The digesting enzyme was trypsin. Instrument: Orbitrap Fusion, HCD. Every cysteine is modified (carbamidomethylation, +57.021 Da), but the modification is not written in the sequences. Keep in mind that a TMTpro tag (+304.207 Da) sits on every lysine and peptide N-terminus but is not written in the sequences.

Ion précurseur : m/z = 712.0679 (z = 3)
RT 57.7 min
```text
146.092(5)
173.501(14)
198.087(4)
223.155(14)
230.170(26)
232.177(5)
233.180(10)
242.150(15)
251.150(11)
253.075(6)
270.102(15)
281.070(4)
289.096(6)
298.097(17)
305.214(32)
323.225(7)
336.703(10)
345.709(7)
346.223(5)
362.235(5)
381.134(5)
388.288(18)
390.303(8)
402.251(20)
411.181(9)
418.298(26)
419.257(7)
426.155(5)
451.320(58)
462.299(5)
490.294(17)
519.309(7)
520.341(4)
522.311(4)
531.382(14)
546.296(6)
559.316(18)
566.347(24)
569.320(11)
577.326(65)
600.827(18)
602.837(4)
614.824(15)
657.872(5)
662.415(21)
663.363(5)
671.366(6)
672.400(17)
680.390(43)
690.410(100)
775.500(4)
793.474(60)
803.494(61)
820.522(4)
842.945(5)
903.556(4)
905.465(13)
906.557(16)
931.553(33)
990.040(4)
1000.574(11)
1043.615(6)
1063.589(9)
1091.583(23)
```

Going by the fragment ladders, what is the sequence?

The neutral mass calculated from the precursor m/z 712.0679 and charge 3+ is 2133.182 Da.

y series read C-terminus first; origin at water plus a proton (19.018):
y1 451.320: +432.302 = K(+304.21)
y2 566.347: +115.027 = D
y3 680.390: +114.043 = N
y4 793.474: +113.084 = L/I
y5 906.557: +113.083 = L/I
y6 1043.615: +137.058 = H
Subtract the last y ion from the whole peptide (MH+): 1090.57 = a gap that this step does not resolve

b ladder, starting at 1.007 for a proton, read from the N-terminus:
b1 362.235: +361.228 = G with the terminal +304.21
b2 419.257: +57.022 = G
b3 490.294: +71.037 = A
b4 577.326: +87.032 = S
b5 690.410: +113.084 = L/I
b6 803.494: +113.084 = L/I
b7 931.553: +128.059 = Q
b8 1091.583: +160.030 = C(+57.02)

Peptide matched to the spectrum: GGASIIQCHILNDK, computed mass 2133.186 Da. The masses do not tell L from I, so that choice is not read from the ladders.

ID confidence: 0.99
Fragment assignments:
451.320	y1
566.347	y2
680.390	y3
793.474	y4
906.557	y5
1043.615	y6
522.311	y6^2
362.235	b1
419.257	b2
490.294	b3
577.326	b4
690.410	b5
803.494	b6
931.553	b7
1091.583	b8
614.824	b9^2
671.366	b10^2
663.363	y3-17
559.316	b4-18
672.400	b5-18
462.299	a3
662.415	a5
775.500	a6
903.556	a7
1063.589	a8
223.155	int. HI-28
242.150	int. IQ
251.150	int. HI
270.102	int. CH-28
289.096	int. QC
298.097	int. CH
411.181	int. CHI
426.155	int. QCH
305.214	cleaved tag